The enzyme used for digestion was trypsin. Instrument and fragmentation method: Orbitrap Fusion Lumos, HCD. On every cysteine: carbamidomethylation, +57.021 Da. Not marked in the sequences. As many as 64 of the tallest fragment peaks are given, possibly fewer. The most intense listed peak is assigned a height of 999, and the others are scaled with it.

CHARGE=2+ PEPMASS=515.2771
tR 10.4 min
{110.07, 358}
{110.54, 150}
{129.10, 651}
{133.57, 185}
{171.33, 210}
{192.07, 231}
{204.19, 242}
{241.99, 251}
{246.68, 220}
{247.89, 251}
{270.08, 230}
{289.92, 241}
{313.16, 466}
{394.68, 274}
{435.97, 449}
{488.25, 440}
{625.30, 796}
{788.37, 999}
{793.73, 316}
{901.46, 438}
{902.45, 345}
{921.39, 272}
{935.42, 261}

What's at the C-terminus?
R, arginine.

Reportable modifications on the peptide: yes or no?
No, there is none to report.

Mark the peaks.
ion	m/z
y4+	488.25
y5+ +H	625.30
y5++	313.16
y6+ +Y	788.37
y6++	394.68
y7+ +L	901.46
immonium H	110.07

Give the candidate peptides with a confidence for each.
KLYHESPR (0.98)

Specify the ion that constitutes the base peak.
mz=788.37; ion=y6+; description=the last 6 residues (YHESPR), charge 1+

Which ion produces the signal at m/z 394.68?
The ion y6++ gives the peak at m/z 394.68; it corresponds to the last 6 residues (YHESPR), charge 2+.